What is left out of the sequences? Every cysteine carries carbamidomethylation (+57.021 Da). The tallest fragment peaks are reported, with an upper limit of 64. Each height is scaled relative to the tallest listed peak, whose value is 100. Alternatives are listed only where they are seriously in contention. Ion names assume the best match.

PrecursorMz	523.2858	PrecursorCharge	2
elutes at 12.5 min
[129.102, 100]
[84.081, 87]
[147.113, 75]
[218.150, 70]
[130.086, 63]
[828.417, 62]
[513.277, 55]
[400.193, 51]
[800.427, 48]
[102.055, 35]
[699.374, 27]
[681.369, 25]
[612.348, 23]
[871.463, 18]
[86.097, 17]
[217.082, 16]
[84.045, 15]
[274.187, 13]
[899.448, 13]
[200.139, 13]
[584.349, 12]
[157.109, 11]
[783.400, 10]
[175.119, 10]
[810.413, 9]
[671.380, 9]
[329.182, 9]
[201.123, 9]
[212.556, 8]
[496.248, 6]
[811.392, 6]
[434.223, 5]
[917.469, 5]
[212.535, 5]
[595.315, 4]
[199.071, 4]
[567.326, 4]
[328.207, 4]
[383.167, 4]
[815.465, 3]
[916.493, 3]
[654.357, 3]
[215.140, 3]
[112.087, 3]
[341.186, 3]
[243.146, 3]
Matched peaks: 84.05 = Q-NH3 immonium | 84.08 = K-NH3 immonium | 86.10 = L/I immonium | 112.09 = R-NH3 immonium | 129.10 = y1-H2O+ | 130.09 = y1-NH3+ | 147.11 = y1+ | 199.07 = internal-SQ(deam)-H2O | 200.14 = y2-H2O+ | 201.12 = y2-NH3+ | 217.08 = internal-SQ(deam) | 218.15 = y2+ | 329.18 = y3-H2O+ | 341.19 = b6-H2O++ | 383.17 = b3-NH3+ | 400.19 = b3+ | 434.22 = y4+ | 496.25 = b4-NH3+ | 513.28 = b4+ | 584.35 = a5+ | 595.32 = b5-NH3+ | 612.35 = b5+ | 671.38 = a6+ | 681.37 = b6-H2O+ | 699.37 = b6+ | 800.43 = a7+ | 810.41 = b7-H2O+ | 811.39 = b7-NH3+ | 828.42 = b7+ | 871.46 = a8+ | 899.45 = b8+
ID: RQDLVSQ(deam)AK
Conf.: 0.99
Elemental formula: C43H76N14O16
Calculated mass: 1044.5564 Da
Bonds covered: 6 of 8
Precursor neutral mass: 1044.557 Da
Stretches of unproven order: R1-D3

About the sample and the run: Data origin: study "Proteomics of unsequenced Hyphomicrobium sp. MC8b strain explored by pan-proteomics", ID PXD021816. The origin of the sample is Hyphomicrobium sp. MC8b. Digestion: trypsin. Spectra were acquired on Q Exactive HF.